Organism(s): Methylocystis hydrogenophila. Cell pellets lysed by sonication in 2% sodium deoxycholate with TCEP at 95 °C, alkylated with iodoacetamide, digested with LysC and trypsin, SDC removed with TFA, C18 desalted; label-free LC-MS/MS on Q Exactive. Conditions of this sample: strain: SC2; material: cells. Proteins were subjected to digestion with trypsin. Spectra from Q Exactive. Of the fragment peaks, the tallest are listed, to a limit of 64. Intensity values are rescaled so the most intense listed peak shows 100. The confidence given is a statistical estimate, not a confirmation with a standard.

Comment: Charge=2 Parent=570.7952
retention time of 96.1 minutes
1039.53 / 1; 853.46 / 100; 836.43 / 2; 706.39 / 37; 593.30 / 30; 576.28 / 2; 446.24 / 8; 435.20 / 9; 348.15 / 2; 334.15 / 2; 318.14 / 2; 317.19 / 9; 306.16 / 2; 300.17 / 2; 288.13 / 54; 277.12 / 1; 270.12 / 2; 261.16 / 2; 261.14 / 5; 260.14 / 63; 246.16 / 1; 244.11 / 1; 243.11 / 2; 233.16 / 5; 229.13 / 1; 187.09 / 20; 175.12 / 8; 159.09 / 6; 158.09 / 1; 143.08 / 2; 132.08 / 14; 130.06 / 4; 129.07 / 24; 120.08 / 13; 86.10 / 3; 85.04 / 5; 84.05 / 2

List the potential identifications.
TWFLFEAAR, 99%

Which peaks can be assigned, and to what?
84.05: imm E-18, 86.10: imm L/I, 120.08: imm F, 143.08: internal AA, 158.09: y1-17, 159.09: imm W, 175.12: y1, 229.13: y2-17, 246.16: y2, 260.14: a2, 270.12: b2-18, 277.12: internal FE, 288.13: b2, 300.17: y3-17, 306.16: internal WF-28, 317.19: y3, 334.15: internal WF, 348.15: internal FEA, 435.20: b3, 446.24: y4, 576.28: y5-17, 593.30: y5, 706.39: y6, 836.43: y7-17, 853.46: y7, 1039.53: y8

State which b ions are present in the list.
b2 and b3.

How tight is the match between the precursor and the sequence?
theoretical_mz=570.7955; error=-0.5 ppm.

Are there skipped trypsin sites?
None.